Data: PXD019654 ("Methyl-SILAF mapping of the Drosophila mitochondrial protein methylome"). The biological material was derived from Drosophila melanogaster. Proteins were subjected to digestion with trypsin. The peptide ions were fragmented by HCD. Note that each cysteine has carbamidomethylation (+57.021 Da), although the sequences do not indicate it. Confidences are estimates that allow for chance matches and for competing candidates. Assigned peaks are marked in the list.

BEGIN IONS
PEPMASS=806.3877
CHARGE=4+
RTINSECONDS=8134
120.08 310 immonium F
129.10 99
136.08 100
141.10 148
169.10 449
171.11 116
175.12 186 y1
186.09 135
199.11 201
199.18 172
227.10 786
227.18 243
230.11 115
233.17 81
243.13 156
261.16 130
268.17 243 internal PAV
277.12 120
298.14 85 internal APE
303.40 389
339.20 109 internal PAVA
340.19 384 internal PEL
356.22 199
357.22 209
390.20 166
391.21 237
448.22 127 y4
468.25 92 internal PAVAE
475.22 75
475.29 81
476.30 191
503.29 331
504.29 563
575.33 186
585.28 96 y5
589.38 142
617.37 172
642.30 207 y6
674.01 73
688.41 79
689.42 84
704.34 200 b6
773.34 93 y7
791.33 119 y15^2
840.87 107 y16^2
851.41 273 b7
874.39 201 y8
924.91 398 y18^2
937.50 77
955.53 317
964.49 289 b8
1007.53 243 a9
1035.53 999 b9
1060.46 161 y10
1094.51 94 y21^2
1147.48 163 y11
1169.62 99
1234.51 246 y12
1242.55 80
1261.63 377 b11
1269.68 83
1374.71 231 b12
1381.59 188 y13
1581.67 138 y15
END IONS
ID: STFRPDFLAPELPAVAEFSSGETMGHSADR
Estimated confidence: very high, 99%
Elemental formula: C141H212N38O47S; Matched intensity: 48%; Cleavages seen: 18 of 29; Taxon: Drosophila melanogaster; Order not fixed by the main ion series: S1-D6, P10-E11, P13-A14, A16-E17, G21-E22, S27-D29